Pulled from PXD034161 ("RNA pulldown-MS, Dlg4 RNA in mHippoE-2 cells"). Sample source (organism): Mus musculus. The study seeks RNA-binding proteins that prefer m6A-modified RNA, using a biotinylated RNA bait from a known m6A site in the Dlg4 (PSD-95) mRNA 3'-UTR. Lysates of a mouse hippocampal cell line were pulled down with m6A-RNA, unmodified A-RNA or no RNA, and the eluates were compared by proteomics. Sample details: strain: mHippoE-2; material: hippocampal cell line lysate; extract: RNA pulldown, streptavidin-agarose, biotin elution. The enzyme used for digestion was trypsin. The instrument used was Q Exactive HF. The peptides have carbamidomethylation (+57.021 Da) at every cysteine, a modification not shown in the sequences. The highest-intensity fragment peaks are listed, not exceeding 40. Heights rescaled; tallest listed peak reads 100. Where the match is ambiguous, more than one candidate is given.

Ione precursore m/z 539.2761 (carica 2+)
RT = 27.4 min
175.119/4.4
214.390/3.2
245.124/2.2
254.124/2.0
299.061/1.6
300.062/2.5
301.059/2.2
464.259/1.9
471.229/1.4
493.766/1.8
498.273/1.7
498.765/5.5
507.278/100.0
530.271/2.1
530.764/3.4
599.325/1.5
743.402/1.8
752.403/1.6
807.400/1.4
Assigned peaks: 175.119 is y1 +R | 807.400 is y7 | 471.229 is b4 | 245.124 is y2-NH3 | 743.402 is y7-CH4SO | 254.124 is b2-NH3 | 752.403 is b7-CH4SO | 507.278 is precursor-CH4SO 2+ | 530.271 is precursor-H2O 2+ | 530.764 is precursor-NH3 2+
Proposed peptides:
1) NRAEM[Oxidation]VVSR (confidence 90%)
Modified residues: oxidation on M5 | Chemical formula: C42H76N16O15S | Precursor error: -1.9 ppm | Bonds covered: 3 of 8 | Neutral mass: 1076.538 Da